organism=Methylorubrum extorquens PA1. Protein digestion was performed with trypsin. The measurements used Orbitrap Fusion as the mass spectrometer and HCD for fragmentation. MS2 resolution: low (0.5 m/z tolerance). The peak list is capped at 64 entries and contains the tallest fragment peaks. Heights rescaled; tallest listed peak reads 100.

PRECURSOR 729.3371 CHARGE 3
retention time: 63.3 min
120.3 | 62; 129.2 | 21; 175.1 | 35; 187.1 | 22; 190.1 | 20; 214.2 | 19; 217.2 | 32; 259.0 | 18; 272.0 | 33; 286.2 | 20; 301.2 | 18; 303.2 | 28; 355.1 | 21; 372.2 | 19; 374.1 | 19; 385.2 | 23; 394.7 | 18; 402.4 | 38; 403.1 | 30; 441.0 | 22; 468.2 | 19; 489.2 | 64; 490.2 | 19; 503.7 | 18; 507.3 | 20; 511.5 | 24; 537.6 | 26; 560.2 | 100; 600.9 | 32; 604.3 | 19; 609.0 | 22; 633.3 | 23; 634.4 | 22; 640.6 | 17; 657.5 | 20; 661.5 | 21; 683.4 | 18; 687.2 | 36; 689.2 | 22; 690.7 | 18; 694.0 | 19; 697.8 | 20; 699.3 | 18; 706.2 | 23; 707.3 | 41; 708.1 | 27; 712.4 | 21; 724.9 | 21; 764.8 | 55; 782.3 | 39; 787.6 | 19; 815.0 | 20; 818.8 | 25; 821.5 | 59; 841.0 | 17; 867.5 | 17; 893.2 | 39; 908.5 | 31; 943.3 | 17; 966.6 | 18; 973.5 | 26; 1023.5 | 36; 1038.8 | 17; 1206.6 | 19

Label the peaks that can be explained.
{"y1": 175.1, "y2": 303.2, "y3": 402.4, "y4": 489.2, "y5": 560.2, "y6": 707.3, "y8": 821.5, "y9": 908.5, "y10": 1023.5, "b3": 272.0, "b4": 385.2, "b14(2+)": 683.4, "b19(2+)": 893.2, "y2-17": 286.2, "a2": 187.1, "imm F": 120.3, "y4 M+1": 490.2}

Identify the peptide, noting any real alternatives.
  LTGLYGDEGADADSGGFASVQR (prob. 0.99)

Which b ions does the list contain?
b3, b4, b14 and b19.

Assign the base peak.
The ion y5 accounts for m/z 560.2: the last 5 residues (ASVQR), charge 1+.

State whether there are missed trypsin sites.
Missed sites: 0.

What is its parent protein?
Acyl-CoA dehydrogenase (BK022_22685, A0A1S1P1A2), residues 243 to 264; number of other genes with the same peptide: 2.